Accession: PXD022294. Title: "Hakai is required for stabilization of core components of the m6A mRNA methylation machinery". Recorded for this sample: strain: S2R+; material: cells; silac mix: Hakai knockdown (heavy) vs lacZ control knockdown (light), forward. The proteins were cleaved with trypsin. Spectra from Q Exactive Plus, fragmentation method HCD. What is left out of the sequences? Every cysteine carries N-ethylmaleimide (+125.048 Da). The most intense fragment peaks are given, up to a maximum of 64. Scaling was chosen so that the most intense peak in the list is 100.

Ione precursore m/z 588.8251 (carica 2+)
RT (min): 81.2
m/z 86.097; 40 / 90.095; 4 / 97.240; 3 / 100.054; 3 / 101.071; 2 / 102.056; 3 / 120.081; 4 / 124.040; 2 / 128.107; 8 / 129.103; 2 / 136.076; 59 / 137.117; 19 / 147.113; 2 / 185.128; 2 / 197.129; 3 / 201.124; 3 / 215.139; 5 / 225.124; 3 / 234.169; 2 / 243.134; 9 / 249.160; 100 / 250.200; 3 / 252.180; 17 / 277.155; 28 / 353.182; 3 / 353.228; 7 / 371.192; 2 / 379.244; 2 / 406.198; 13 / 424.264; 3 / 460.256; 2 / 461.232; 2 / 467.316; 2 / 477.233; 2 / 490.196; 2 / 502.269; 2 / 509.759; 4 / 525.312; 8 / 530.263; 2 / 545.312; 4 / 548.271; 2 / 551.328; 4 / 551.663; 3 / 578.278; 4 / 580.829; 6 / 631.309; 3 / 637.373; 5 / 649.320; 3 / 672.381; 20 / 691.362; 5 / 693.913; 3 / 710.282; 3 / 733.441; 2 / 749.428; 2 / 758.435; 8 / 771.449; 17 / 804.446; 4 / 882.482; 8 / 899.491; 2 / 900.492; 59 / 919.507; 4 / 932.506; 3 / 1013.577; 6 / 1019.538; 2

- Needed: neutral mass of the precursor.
  The neutral mass is 1175.636 Da, from (m/z − 1.00728) × 2.

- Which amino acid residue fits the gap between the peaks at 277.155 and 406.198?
  gap=129.043; residue=glutamate (E); residue mass=129.043

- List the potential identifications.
  YIEVFTATPK[+8.0142] 99%

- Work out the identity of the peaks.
  - Imm-L/I, 86.097
- Imm-E, 102.056
- Imm-F, 120.081
- Imm-Y, 136.076
- y1-H2O, 137.117
- int. IE-CO, 215.139
- int. IE-H2O, 225.124
- y2-H2O, 234.169
- int. IE, 243.134
- a2, 249.160
- y2, 252.180
- b2, 277.155
- y3, 353.228
- int. TATP, 371.192
- b3, 406.198
- y4, 424.264
- int. EVFT, 477.233
- y5, 525.312
- y6, 672.381
- y7, 771.449
- y8-H2O, 882.482
- y8, 900.492
- y9, 1013.577

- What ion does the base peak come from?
  m/z 249.160 is identified as a2, representing the first 2 residues (YI), charge 1+, minus CO.

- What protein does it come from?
  Glorund, isoform D (glo, A0ACD4DAT6), residues 121 to 130.